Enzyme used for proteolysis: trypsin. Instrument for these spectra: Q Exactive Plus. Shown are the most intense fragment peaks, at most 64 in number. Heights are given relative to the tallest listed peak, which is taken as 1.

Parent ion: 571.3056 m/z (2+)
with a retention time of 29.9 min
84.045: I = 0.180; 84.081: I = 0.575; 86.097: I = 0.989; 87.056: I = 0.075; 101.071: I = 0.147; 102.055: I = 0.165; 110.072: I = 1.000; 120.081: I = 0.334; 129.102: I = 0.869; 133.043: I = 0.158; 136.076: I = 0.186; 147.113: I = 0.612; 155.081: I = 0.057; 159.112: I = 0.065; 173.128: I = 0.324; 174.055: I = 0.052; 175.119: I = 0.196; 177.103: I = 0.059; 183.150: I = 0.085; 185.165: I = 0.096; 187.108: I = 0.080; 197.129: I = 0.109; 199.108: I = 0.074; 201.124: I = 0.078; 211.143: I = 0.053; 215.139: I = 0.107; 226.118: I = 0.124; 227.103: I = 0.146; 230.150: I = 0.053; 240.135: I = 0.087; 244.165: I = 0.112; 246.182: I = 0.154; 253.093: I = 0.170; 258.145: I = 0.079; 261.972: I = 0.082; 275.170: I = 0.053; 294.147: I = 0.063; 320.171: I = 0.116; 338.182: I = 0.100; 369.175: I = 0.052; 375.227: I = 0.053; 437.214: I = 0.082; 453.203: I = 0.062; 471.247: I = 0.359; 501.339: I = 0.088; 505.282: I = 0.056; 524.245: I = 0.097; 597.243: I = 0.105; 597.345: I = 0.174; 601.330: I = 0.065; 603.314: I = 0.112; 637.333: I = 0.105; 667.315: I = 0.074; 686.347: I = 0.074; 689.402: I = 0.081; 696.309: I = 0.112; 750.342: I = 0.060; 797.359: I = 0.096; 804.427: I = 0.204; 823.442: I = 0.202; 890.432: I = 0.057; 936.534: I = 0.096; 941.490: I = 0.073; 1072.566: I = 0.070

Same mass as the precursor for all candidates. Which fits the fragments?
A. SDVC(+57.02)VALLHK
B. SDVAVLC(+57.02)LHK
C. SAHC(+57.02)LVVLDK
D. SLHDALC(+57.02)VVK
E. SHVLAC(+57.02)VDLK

SLHDALC(+57.02)VVK, labeled D. How many b and y ions does each candidate match? 1 for A, 1 for B, 2 for C, 13 for D and 2 for E.

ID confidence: high, 99%
Explained peaks:
147.113 → y1
246.182 → y2
505.282 → y4
689.402 → y6
804.427 → y7
941.490 → y8
471.247 → y8++
201.124 → b2
338.182 → b3
453.203 → b4
524.245 → b5
637.333 → b6
797.359 → b7
129.102 → y1-H2O
601.330 → y5-NH3
320.171 → b3-H2O
173.128 → a2
253.093 → int(HD)
437.214 → int(LHDA)
84.081 → immonium K-NH3
86.097 → immonium L/I
110.072 → immonium H
133.043 → immonium C(cam)